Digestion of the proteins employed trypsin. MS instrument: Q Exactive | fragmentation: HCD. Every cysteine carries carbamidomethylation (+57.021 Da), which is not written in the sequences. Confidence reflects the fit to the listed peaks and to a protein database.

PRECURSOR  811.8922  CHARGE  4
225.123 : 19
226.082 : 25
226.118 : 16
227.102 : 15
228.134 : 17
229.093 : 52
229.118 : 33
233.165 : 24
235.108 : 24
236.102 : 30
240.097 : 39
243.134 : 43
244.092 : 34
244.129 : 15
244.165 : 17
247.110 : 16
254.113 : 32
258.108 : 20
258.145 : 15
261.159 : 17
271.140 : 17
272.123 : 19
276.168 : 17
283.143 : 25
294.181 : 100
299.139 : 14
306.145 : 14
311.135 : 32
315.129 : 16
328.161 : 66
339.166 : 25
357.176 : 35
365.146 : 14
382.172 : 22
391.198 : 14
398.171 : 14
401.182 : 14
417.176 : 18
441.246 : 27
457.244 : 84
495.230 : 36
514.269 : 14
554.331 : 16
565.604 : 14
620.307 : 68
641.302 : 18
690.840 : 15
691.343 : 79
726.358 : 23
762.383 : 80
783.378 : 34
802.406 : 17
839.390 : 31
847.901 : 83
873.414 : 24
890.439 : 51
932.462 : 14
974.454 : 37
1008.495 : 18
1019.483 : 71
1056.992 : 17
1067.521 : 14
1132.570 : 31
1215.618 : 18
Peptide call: DKNHPAVVM[Oxidation]WSVANEPSSFLEQAAYYFK, 99%
Mods: oxidation on M9
Elemental formula: C149H214N36O44S
Cleavages seen: 16 of 27
Marked peaks:
225.123 : 19 int(LE-H2O)
226.082 : 25 int(NE-H2O)
226.118 : 16 b2-H2O
227.102 : 15 b2-NH3
228.134 : 17 ?
229.093 : 52 ?
229.118 : 33 ?
233.165 : 24 int(FL-CO)
235.108 : 24 int(SF)
236.102 : 30 ?
240.097 : 39 int(EQ-H2O)
243.134 : 43 int(LE)
244.092 : 34 int(NE)
244.129 : 15 b2
244.165 : 17 ?
247.110 : 16 int(VM[Oxidation])
254.113 : 32 int(PSS-H2O)
258.108 : 20 int(EQ)
258.145 : 15 int(SVA)
261.159 : 17 int(FL)
271.140 : 17 int(QAA)
272.123 : 19 int(PSS)
276.168 : 17 y2-H2O
283.143 : 25 ?
294.181 : 100 y2
299.139 : 14 ?
306.145 : 14 int(AAY)
311.135 : 32 ?
315.129 : 16 int(ANE)
328.161 : 66 ?
339.166 : 25 ?
357.176 : 35 ?
365.146 : 14 ?
382.172 : 22 ?
391.198 : 14 ?
398.171 : 14 int(AYY)
401.182 : 14 ?
417.176 : 18 ?
441.246 : 27 ?
457.244 : 84 y3
495.230 : 36 b4
514.269 : 14 int(PAVVM[Oxidation])
554.331 : 16 ?
565.604 : 14 b15 3+
620.307 : 68 y4
641.302 : 18 b11 2+
690.840 : 15 b12 2+
691.343 : 79 y5
726.358 : 23 b13 2+
762.383 : 80 b7
783.378 : 34 b14 2+
802.406 : 17 ?
839.390 : 31 b15-NH3 2+
847.901 : 83 b15 2+
873.414 : 24 y7-NH3
890.439 : 51 y7
932.462 : 14 ?
974.454 : 37 b18-H2O 2+
1008.495 : 18 b9
1019.483 : 71 y8
1056.992 : 17 b19 2+
1067.521 : 14 ?
1132.570 : 31 y9
1215.618 : 18 ?